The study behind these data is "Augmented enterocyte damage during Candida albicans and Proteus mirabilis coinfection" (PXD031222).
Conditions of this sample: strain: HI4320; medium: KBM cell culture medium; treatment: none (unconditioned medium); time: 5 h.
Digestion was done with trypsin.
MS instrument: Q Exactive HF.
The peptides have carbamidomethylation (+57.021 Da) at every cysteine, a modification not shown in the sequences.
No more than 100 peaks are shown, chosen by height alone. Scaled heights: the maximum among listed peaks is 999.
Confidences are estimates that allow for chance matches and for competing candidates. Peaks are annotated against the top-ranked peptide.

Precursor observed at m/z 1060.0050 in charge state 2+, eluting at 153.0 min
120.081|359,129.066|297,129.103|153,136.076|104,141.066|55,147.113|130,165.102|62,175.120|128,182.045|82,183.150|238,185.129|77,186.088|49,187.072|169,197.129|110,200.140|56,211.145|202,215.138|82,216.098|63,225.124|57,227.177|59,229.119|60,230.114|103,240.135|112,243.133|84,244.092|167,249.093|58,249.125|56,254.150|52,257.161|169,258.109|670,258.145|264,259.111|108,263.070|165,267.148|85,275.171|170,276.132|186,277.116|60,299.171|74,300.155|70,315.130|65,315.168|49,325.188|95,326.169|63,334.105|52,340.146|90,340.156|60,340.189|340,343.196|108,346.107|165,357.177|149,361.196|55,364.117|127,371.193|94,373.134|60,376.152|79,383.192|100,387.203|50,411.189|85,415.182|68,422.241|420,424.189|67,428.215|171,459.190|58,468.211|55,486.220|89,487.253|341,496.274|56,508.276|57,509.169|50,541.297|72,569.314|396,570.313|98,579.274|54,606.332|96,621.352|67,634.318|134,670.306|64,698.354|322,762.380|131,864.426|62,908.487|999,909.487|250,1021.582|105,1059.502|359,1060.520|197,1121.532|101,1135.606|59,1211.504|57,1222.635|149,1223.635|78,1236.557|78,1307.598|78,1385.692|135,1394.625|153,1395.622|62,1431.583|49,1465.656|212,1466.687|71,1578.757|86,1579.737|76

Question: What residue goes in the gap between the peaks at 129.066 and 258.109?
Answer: The observed gap, 129.043, agrees with the residue mass of glutamate (E), 129.043.

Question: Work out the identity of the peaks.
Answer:
m/z 147.113: y1
m/z 275.171: y2
m/z 422.241: y3
m/z 569.314: y4
m/z 698.354: y5
m/z 908.487: y7
m/z 1021.582: y8
m/z 1135.606: y9
m/z 1222.635: y10
m/z 129.066: b2
m/z 258.109: b3
m/z 371.193: b4
m/z 486.220: b5
m/z 129.103: y1-H2O
m/z 257.161: y2-H2O
m/z 258.145: y2-NH3
m/z 468.211: b5-H2O
m/z 670.306: b7-CH4SO
m/z 230.114: a3
m/z 343.196: a4
m/z 300.155: int GEI
m/z 315.168: int SNL
m/z 325.188: int NLP
m/z 340.189: int PIE
m/z 346.107: int DM(+15.99)T-H2O
m/z 364.117: int DM(+15.99)T
m/z 376.152: int IDM(+15.99)
m/z 415.182: int GEID
m/z 424.189: int EFF
m/z 487.253: int PIEF
m/z 762.380: int PIEFFQ
m/z 120.081: imm. F
m/z 136.076: imm. Y
m/z 259.111: b3 13C
m/z 570.313: y4 13C
m/z 909.487: y7 13C
m/z 1223.635: y10 13C

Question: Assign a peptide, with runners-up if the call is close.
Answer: AGEIDM(+15.99)TYSNLPIEFFQK
Assignment confidence: near certain, 99%

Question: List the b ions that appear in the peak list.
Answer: b2, b3, b4 and b5.

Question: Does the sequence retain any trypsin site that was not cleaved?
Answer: No missed cleavages.

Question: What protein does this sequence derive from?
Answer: Periplasmic oligopeptide-binding protein OppA (oppA, B4EXB0, Proteus mirabilis), residues 265 to 282.

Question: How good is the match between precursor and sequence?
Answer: Using the theoretical m/z of 1060.0063, one obtains an error of -1.2 ppm.